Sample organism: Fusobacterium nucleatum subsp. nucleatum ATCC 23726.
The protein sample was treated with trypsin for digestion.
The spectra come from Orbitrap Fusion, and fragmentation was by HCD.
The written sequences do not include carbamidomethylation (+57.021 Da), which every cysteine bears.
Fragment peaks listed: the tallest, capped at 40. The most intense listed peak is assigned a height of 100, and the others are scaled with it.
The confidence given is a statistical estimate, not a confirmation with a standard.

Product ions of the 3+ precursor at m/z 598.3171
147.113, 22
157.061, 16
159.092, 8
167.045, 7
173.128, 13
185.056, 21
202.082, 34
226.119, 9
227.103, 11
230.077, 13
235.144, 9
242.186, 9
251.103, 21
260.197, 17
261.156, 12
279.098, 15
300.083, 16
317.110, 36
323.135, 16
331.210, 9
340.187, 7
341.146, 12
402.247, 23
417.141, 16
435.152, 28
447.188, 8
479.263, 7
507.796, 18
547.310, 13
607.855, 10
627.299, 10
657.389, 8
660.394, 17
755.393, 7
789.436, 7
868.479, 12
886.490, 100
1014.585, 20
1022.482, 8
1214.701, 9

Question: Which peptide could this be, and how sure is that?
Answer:
* SNDYVSIKPEIGTELK [99%]

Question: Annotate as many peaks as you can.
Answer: 147.113 y1, 185.056 b2-NH3, 202.082 b2, 227.103 PE internal, 230.077 ND internal, 242.186 y2-H2O, 251.103 DY-CO internal, 260.197 y2, 279.098 DY internal, 300.083 b3-NH3, 317.110 b3, 340.187 PEI internal, 507.796 y9++, 547.310 y5, 607.855 y11++, 627.299 PEIGTE internal, 657.389 y12++, 660.394 y6, 789.436 y7, 868.479 y8-H2O, 886.490 y8, 1014.585 y9, 1214.701 y11

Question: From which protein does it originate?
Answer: Autotransporter beta-domain protein (HMPREF0397_0697, D5RBW2), residues 2105 to 2120.

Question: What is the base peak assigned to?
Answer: The ion y8 accounts for m/z 886.490: the last 8 residues (PEIGTELK), charge 1+.